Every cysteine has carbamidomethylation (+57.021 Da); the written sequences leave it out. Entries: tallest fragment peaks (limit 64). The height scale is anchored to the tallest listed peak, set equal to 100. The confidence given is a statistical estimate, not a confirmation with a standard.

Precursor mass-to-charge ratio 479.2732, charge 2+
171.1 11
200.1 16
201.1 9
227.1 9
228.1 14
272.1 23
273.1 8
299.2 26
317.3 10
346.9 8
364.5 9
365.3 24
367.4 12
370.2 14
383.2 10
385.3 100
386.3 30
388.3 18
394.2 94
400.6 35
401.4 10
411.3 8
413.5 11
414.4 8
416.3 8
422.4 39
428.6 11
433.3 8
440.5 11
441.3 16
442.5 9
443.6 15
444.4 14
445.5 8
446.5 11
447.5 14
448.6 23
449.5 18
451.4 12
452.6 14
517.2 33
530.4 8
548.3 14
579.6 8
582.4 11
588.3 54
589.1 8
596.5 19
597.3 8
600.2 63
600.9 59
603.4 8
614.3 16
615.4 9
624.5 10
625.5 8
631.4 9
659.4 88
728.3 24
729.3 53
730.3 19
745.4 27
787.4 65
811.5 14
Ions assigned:
317.3: y3+ +GIK
388.3: y4+ +A
517.2: y5+ +E
588.3: y6+ +A
659.4: y7+ +A
787.4: y8+ +Q
394.2: y8++
171.1: b2+ +AV
299.2: b3+ +Q
370.2: b4+ +A
441.3: b5+ +A
811.5: b9+
Proposed peptide: AVQAAEAGIK
Est. probability: 90%
Molecular formula: C41H72N12O14 | Calculated mass: 956.5291 Da | Mass error: +2.9 ppm | Bonds covered: 7 of 9 | Observed mass: 956.532 Da | Residues the ladder does not order: A1-V2, G8-I9

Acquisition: Organism: Arabidopsis thaliana. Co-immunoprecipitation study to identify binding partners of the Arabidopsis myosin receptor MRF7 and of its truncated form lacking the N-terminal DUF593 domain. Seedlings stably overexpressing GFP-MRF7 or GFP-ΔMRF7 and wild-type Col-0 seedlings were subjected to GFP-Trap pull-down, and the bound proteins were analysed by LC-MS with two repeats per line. Conditions of this sample: strain: Col-0; material: whole seedlings; genotype: overexpression of GFP-ΔMRF7 (lacking DUF593); treatment: GFP-Trap pull-down; time: 2 weeks; medium: half-strength MS agar; extract: GFP-Trap co-immunoprecipitate, in-gel trypsin digest. Proteins were subjected to digestion with trypsin. The fragmentation method was CID, and the measurements were made on LTQ Orbitrap Velos. Expect fragment mass errors of up to 0.5 m/z.